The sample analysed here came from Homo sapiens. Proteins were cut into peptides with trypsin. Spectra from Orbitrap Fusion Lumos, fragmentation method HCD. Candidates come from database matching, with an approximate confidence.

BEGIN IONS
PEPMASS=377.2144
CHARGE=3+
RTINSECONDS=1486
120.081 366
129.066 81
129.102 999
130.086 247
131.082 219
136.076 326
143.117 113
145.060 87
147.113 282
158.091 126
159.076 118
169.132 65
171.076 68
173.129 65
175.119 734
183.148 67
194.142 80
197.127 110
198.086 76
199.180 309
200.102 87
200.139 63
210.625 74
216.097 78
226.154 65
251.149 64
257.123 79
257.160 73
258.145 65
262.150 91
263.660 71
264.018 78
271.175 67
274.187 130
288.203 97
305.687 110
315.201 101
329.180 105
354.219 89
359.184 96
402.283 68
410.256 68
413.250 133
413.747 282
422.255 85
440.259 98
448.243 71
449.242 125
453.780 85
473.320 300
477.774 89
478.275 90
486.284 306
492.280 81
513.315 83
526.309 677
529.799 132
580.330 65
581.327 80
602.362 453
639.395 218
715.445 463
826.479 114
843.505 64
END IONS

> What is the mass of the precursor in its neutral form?
1128.621 Da = 3 × (m/z − 1.00728).

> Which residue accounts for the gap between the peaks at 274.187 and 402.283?
The spacing of 128.096 matches lysine (K), whose residue mass is 128.095.

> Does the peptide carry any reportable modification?
No, there is none to report.

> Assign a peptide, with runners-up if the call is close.
ASGAQLEAKVR, firm

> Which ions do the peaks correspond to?
175.119 [y1] | 274.187 [y2] | 402.283 [y3] | 473.320 [y4] | 602.362 [y5] | 715.445 [y6] | 843.505 [y7] | 422.255 [y7^2] | 486.284 [y9^2] | 529.799 [y10^2] | 159.076 [b2] | 216.097 [b3] | 158.091 [y1-NH3] | 257.160 [y2-NH3] | 826.479 [y7-NH3] | 413.250 [y7-H2O^2] | 413.747 [y7-NH3^2] | 477.774 [y9-NH3^2] | 198.086 [b3-H2O] | 131.082 [a2] | 257.123 [internal GAQ] | 329.180 [internal EAK] | 478.275 [y9-NH3^2 isotope]

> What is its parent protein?
Voltage-gated monoatomic cation channel TMEM109 (TMEM109, Q9BVC6), residues 207 to 217.

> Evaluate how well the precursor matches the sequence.
-3.3 ppm, based on a calculated m/z of 377.2157.

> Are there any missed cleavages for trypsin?
The chain stayed uncut after K9, which makes 1.

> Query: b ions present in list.
b2 and b3.